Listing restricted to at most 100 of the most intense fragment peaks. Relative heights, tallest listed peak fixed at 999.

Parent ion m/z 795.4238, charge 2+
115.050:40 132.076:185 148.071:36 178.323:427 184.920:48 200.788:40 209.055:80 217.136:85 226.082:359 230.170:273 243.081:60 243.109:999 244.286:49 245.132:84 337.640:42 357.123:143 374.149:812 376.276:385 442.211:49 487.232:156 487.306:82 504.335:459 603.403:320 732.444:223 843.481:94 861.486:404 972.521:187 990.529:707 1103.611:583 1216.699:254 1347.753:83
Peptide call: NQMLIEEEVQK(tmt) (99%)
Monoisotopic mass: 1588.8333 Da | Error: -0.2 ppm | Cleavages seen: 9 of 10 | Protein: Ubiquitin carboxyl-terminal hydrolase isozyme L5 (UCHL5, Q9Y5K5) | Order not fixed by the main ion series: N1-Q2
Peaks accounted for: int ML-CO 217.136, b2-NH3 226.082, cleaved tag 230.170, b2 243.109, int ML 245.132, b3-NH3 357.123, b3 374.149, y1 376.276, b4 487.232, y2-NH3 487.306, y2 504.335, y3 603.403, y4 732.444, y5-H2O 843.481, y5 861.486, y6-H2O 972.521, y6 990.529, y7 1103.611, y8 1216.699

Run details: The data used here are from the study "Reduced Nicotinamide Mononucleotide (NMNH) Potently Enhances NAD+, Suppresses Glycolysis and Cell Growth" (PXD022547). The sample originates from Homo sapiens. Recorded for this sample: material: cultured cells. Peptides were produced with trypsin as the protease. Acquisition: HCD on Orbitrap Fusion Lumos.